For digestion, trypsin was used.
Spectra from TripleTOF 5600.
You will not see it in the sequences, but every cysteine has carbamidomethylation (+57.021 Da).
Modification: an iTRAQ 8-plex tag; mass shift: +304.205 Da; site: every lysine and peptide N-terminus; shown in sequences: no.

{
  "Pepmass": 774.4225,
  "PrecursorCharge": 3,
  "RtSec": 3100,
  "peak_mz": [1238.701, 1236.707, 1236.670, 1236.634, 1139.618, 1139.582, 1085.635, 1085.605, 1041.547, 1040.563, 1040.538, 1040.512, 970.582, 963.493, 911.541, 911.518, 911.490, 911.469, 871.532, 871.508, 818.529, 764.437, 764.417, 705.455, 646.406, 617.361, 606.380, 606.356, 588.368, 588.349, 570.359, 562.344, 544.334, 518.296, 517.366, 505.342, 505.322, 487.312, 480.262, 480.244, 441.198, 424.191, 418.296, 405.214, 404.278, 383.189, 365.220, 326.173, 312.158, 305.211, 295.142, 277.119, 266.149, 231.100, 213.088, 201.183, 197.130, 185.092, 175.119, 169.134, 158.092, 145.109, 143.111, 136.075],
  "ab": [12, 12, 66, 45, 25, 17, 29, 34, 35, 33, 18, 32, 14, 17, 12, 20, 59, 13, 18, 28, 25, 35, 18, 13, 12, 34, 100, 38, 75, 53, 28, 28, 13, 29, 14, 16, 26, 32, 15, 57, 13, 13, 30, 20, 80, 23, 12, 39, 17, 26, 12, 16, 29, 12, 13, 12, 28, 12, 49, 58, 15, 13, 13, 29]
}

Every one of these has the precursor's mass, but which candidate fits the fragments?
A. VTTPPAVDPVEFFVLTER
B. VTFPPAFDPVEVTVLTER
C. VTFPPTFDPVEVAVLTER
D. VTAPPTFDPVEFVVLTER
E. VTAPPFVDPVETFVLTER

A fits best. Match counts for b and y ions: 15 for A, 6 for B, 6 for C, 7 for D and 7 for E.

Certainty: near certain
Peak annotations:
175.12 y1
405.21 y3
518.30 y4
617.36 y5
764.44 y6
911.49 y7
1040.54 y8
1139.62 y9
1236.67 y10
404.28 b1
505.32 b2
606.38 b3
871.51 b6
970.58 b7
1085.61 b8
158.09 y1-NH3
487.31 b2-H2O
588.37 b3-H2O
169.13 internal PV-CO
185.09 internal DP-CO
197.13 internal PV
213.09 internal DP
266.15 internal PPA
277.12 internal EF
295.14 internal FF
312.16 internal VDP
326.17 internal PVE
365.22 internal PPAV
383.19 internal PAVD
441.20 internal DPVE
480.24 internal PPAVD
305.21 whole tag